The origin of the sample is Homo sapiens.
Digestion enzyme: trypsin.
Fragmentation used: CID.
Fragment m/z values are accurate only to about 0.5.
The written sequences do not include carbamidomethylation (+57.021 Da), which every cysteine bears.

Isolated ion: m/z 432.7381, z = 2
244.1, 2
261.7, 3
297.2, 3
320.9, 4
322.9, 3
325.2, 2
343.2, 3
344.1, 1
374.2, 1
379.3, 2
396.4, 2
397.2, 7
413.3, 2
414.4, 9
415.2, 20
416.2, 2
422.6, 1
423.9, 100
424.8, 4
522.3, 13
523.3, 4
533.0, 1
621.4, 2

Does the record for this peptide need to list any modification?
Modifications to report: none.

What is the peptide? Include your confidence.
ENVPHLR
Reliability: highly likely

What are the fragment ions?
522.3 (y4) | 261.7 (y4++) | 244.1 (b2) | 343.2 (b3) | 325.2 (b3-H2O) | 423.9 (parent-H2O++) | 523.3 (y4 isotope)